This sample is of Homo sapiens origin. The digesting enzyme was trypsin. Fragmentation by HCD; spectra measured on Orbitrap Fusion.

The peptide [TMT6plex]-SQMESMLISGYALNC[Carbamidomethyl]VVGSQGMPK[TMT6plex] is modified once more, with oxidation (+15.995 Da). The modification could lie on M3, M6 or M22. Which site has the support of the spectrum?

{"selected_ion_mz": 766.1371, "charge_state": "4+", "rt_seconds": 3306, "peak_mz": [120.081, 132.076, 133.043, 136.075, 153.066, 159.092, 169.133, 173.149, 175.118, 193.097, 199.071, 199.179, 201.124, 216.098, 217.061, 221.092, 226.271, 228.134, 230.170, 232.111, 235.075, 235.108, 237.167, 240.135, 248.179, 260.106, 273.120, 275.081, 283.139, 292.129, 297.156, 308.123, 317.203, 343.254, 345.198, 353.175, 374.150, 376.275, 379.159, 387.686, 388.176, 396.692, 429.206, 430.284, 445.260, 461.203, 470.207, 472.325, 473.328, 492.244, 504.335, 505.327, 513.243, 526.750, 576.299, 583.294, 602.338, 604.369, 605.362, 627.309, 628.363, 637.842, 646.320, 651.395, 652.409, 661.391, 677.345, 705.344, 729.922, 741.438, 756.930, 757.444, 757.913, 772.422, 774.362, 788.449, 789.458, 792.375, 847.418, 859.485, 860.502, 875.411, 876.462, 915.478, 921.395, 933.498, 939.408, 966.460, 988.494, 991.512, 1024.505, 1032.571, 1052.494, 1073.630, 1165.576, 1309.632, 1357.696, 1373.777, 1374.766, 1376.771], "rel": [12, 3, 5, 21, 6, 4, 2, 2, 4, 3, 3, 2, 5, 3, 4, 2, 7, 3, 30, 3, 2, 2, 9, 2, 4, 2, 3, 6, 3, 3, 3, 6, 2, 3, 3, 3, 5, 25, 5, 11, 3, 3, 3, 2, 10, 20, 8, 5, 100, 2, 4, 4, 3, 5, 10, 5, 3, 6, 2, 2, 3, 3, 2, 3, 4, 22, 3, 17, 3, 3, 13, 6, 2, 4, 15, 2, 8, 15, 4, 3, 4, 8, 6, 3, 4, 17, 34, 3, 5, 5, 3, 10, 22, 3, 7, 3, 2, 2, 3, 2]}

The ion evidence from b3 at 576.299, b4 at 705.344 and b5 at 792.375 matches a modified M6 and not a modification on M3. The modification must be on M6, not on M22, to fit y4 at 661.391, b6 at 939.408 and b7 at 1052.494. The answer is M6, corresponding to [TMT6plex]-SQMESM[Oxidation]LISGYALNC[Carbamidomethyl]VVGSQGMPK[TMT6plex].

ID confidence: 99%
Annotated peaks: 473.328 -> y2, 939.408 -> b6, 230.170 -> cleaved tag, 376.275 -> y1, 1052.494 -> b7, 661.391 -> y4, 136.075 -> Y immonium, 705.344 -> b4, 933.498 -> y7, 792.375 -> b5, 774.362 -> b5-H2O, 576.299 -> b3, 1032.571 -> y8, 445.260 -> b2, 237.167 -> y2++, 875.411 -> b6-CH4SO, 1165.576 -> b8, 275.081 -> int. NC[Carbamidomethyl], 604.369 -> y3, 308.123 -> int. SGY, 133.043 -> C(cam) immonium, 988.494 -> b7-CH4SO, 379.159 -> int. SGYA, 374.150 -> int. NC[Carbamidomethyl]V, 201.124 -> int. IS, 772.422 -> y5-NH3, 921.395 -> b6-H2O, 677.345 -> a4, 1024.505 -> a7, 216.098 -> int. SQ, 228.134 -> int. LN, 232.111 -> int. QM-CO, 193.097 -> int. GY-CO, 273.120 -> int. GSQ, 292.129 -> int. GYA, 1309.632 -> b10, 260.106 -> int. QM, 317.203 -> b1, 235.108 -> int. YA, 235.075 -> int. SM[Oxidation], 221.092 -> int. GY